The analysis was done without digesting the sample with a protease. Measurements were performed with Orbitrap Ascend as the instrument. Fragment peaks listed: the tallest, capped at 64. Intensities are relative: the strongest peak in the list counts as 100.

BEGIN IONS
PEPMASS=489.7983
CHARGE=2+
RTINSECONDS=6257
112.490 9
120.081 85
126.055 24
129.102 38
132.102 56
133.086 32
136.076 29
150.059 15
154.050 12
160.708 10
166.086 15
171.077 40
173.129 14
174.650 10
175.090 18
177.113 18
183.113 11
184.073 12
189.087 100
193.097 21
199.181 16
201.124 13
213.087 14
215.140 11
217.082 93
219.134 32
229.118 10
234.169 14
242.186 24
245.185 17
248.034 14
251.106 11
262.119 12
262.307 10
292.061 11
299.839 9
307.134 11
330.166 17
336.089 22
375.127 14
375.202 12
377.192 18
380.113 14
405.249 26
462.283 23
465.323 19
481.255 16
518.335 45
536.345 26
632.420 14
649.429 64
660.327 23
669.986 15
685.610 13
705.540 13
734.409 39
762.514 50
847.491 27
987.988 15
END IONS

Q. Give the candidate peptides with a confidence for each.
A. SEILKYLL, confident, 98%

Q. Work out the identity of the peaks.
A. 189.087 (a2), 217.082 (b2), 649.429 (y5), 132.102 (y1), 762.514 (y6), 518.335 (y4-H2O), 734.409 (b6), 136.076 (Imm-Y), 847.491 (b7), 405.249 (int. LKY), 536.345 (y4), 245.185 (y2), 330.166 (b3)